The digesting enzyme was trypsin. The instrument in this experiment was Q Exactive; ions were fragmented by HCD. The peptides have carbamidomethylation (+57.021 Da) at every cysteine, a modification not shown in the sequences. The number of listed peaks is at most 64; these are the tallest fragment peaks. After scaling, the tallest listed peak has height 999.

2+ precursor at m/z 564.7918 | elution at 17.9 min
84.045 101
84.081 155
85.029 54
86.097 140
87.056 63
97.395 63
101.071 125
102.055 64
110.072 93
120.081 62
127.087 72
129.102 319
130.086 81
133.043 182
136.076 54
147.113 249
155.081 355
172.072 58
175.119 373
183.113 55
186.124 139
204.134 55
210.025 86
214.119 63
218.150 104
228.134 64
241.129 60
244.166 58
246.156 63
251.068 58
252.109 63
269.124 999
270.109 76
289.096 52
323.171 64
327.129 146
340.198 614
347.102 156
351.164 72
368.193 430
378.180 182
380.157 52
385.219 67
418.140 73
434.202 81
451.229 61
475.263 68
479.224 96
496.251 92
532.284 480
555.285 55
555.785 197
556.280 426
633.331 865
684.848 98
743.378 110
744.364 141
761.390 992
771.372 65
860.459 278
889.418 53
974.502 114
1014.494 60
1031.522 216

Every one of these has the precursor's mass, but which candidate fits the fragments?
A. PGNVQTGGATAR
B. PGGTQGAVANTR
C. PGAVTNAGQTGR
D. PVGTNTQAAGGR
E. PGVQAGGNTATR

The answer is A. Matched b and y ions stand at 13 for A, 4 for B, 4 for C, 2 for D and 4 for E.

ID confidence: 99%
Labelled peaks: 84.045 (imm Q-NH3), 87.056 (imm N), 101.071 (imm Q), 127.087 (a2), 155.081 (b2), 172.072 (internal GN), 175.119 (y1), 186.124 (internal NV-CO), 214.119 (internal NV), 228.134 (internal VQ), 241.129 (a3), 246.156 (y2), 269.124 (b3), 340.198 (a4), 351.164 (b4-NH3), 368.193 (b4), 475.263 (y5), 479.224 (b5-NH3), 496.251 (b5), 532.284 (y6), 555.785 (prec-H2O++), 556.280 (prec-NH3++), 633.331 (y7), 743.378 (y8-H2O), 744.364 (y8-NH3), 761.390 (y8), 860.459 (y9), 974.502 (y10), 1014.494 (y11-NH3), 1031.522 (y11)